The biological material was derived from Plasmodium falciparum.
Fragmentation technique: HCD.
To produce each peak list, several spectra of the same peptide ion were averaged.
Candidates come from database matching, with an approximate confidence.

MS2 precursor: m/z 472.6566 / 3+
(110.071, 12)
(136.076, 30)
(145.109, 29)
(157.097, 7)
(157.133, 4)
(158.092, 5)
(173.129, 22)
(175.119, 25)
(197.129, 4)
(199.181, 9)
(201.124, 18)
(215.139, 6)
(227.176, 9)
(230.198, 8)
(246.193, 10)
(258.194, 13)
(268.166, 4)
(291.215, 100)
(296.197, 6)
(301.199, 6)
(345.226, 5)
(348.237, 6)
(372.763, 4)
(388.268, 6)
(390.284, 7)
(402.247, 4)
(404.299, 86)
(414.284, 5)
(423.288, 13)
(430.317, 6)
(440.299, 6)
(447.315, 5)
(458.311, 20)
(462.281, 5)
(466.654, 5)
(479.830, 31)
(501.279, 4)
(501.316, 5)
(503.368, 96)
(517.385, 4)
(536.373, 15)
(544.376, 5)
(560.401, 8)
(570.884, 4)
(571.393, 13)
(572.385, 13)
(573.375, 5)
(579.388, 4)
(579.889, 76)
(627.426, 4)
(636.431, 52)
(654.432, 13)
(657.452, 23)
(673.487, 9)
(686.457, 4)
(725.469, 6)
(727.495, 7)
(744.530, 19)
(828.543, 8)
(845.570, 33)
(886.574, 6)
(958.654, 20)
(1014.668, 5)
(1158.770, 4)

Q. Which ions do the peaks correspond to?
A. 145.11 (intact tag) | 173.13 (int. SI-CO) | 197.13 (int. LT-H2O) | 199.18 (int. IL-CO) | 201.12 (int. SI) | 215.14 (int. LT) | 227.18 (int. IL) | 230.20 (a1) | 258.19 (b1) | 291.22 (y1) | 345.23 (b2) | 372.76 (y5^2) | 414.28 (y6-H2O^2) | 423.29 (y6^2) | 430.32 (a3) | 440.30 (b3-H2O) | 447.32 (y2) | 458.31 (b3) | 466.65 (prec-H2O^3) | 479.83 (y7^2) | 536.37 (y8^2) | 560.40 (y3) | 570.88 (y9-H2O^2) | 571.39 (b4) | 579.89 (y9^2) | 654.43 (b5-H2O) | 673.49 (y4) | 725.47 (b6-H2O) | 727.50 (y5-NH3) | 828.54 (y6-NH3) | 845.57 (y6) | 958.65 (y7) | 1158.77 (y9)

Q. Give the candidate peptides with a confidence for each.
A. (itraq4)-ISILTAILRK(itraq4) - confident